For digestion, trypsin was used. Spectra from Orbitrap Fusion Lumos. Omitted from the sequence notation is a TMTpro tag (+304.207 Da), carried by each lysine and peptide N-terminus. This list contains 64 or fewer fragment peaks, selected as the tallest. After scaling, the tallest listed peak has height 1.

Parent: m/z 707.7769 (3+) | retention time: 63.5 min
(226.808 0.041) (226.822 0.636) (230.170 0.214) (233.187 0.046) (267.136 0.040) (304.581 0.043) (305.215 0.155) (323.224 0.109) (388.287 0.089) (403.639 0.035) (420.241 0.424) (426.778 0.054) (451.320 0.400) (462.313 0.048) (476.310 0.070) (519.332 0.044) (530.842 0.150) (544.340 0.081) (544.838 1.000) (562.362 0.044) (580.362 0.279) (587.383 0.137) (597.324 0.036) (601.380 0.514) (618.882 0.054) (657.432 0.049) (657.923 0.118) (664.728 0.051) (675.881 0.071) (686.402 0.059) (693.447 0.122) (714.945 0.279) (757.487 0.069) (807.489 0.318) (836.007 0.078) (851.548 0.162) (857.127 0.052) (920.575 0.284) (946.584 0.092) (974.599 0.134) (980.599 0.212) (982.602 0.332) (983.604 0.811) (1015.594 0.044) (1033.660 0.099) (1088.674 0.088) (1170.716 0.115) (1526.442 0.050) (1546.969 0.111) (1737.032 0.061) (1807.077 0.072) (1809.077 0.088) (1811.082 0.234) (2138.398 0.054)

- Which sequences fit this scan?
  - N[Deamidated]KVHIINLEK [very high, 99%]

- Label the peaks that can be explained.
  544.84: b4++, 601.38: b5++, 420.24: b1, 451.32: y1, 807.49: y4, 920.58: y5, 714.95: b7++, 580.36: y2, 851.55: y9++, 305.22: cleaved tag, 693.45: y3, 657.92: b6++, 1170.72: y7, 1033.66: y6, 1088.67: b4, 836.01: b9++, 476.31: b3++, 426.78: b2++